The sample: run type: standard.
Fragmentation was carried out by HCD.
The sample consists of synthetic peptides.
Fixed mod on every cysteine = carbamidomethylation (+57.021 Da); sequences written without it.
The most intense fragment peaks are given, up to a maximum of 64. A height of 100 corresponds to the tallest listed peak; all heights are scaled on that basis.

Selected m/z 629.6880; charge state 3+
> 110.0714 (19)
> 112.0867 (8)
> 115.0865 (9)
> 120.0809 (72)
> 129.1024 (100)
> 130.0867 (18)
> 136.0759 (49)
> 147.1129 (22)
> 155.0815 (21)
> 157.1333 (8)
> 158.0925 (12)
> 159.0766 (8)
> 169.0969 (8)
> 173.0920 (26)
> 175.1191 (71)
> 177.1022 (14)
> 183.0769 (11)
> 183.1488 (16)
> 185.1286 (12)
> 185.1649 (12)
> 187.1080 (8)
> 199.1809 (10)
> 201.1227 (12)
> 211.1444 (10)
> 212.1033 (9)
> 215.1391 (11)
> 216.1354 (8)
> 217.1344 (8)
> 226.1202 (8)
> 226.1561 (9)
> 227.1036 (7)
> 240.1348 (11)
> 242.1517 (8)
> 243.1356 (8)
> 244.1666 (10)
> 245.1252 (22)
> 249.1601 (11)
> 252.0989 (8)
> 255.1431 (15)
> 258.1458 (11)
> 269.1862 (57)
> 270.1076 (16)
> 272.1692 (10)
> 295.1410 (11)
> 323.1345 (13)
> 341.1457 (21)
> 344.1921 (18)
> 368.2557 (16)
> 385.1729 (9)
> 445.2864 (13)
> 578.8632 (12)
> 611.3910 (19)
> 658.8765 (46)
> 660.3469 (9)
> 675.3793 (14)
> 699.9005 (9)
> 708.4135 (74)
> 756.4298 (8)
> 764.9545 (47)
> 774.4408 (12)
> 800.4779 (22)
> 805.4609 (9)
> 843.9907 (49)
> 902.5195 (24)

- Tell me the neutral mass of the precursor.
  1886.042 Da, the result of (m/z minus 1.00728) times 3.

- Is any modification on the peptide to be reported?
  No, none to report.

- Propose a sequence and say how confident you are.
  EASALVCIRLVTSSKPR
Probability: 0.99

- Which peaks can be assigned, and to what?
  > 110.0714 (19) unassigned
> 112.0867 (8) imm R-NH3
> 115.0865 (9) unassigned
> 120.0809 (72) unassigned
> 129.1024 (100) unassigned
> 130.0867 (18) unassigned
> 136.0759 (49) unassigned
> 147.1129 (22) unassigned
> 155.0815 (21) unassigned
> 157.1333 (8) unassigned
> 158.0925 (12) y1-NH3+
> 159.0766 (8) unassigned
> 169.0969 (8) unassigned
> 173.0920 (26) a2+
> 175.1191 (71) y1+
> 177.1022 (14) unassigned
> 183.0769 (11) b2-H2O+
> 183.1488 (16) unassigned
> 185.1286 (12) unassigned
> 185.1649 (12) unassigned
> 187.1080 (8) unassigned
> 199.1809 (10) unassigned
> 201.1227 (12) unassigned
> 211.1444 (10) unassigned
> 212.1033 (9) unassigned
> 215.1391 (11) unassigned
> 216.1354 (8) unassigned
> 217.1344 (8) unassigned
> 226.1202 (8) unassigned
> 226.1561 (9) unassigned
> 227.1036 (7) unassigned
> 240.1348 (11) unassigned
> 242.1517 (8) unassigned
> 243.1356 (8) unassigned
> 244.1666 (10) unassigned
> 245.1252 (22) unassigned
> 249.1601 (11) unassigned
> 252.0989 (8) unassigned
> 255.1431 (15) y2-NH3+
> 258.1458 (11) unassigned
> 269.1862 (57) unassigned
> 270.1076 (16) b3-H2O+
> 272.1692 (10) y2+
> 295.1410 (11) unassigned
> 323.1345 (13) unassigned
> 341.1457 (21) b4-H2O+
> 344.1921 (18) unassigned
> 368.2557 (16) unassigned
> 385.1729 (9) unassigned
> 445.2864 (13) unassigned
> 578.8632 (12) y10++
> 611.3910 (19) unassigned
> 658.8765 (46) y11++
> 660.3469 (9) unassigned
> 675.3793 (14) y6+
> 699.9005 (9) y12-NH3++
> 708.4135 (74) y12++
> 756.4298 (8) y7-H2O+
> 764.9545 (47) y13++
> 774.4408 (12) y7+
> 800.4779 (22) y14++
> 805.4609 (9) unassigned
> 843.9907 (49) y15++
> 902.5195 (24) unassigned